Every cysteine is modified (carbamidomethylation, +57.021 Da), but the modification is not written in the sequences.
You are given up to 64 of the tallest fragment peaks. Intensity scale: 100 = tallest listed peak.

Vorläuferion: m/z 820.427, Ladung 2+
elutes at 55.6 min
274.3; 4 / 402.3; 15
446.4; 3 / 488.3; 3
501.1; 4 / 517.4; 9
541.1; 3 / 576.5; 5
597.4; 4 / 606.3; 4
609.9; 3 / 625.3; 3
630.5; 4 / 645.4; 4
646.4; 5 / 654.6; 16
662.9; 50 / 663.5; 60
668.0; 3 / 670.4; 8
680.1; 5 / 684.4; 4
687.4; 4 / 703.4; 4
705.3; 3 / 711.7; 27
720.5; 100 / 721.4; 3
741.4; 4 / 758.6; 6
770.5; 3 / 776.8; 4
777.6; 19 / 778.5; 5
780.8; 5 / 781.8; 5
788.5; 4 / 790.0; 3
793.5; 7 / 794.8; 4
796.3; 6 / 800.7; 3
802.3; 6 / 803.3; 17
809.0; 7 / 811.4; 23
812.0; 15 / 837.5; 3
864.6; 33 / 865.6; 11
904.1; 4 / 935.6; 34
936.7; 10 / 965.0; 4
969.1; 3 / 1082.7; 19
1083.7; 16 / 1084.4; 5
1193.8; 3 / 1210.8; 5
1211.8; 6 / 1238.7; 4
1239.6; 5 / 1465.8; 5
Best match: SLNDQFASFIDKVR
Conf.: firm
Modifications: none
Formula: C73H114N20O23
Explained intensity: 64%
Bonds covered: 12 of 13
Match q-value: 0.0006
Species: Canis lupus
Measured neutral mass: 1638.839 Da
Residues the ladder does not order: S1-L2
Fragment annotation: 720.5 is y12^2; 663.5 is y11^2; 935.6 is y8; 864.6 is y7; 711.7 is y12-H2O^2; 811.4 is precursor-H2O^2; 777.6 is y6; 1082.7 is y9; 1083.7 is y9 13C; 654.6 is y11-H2O^2; 402.3 is y3 or a4; 865.6 is y7 13C; 936.7 is y8 13C; 517.4 is y4; 758.6 is b7-H2O; 1210.8 is y10; 778.5 is y6 13C; 1465.8 is b13; 1238.7 is b11; 630.5 is y5; 274.3 is y2; 687.4 is b6-H2O; 705.3 is b6; 1193.8 is y10-NH3

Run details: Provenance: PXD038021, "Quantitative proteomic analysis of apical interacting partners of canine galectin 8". This sample is of Canis lupus familiaris origin. Recorded for this sample: treatment: GST-galectin 8 pull-down; extract: apical biotinylation and two-step affinity purification. The protease here was trypsin. Spectra were recorded on LTQ Orbitrap Elite using CID fragmentation. MS2 resolution: low (0.5 m/z tolerance).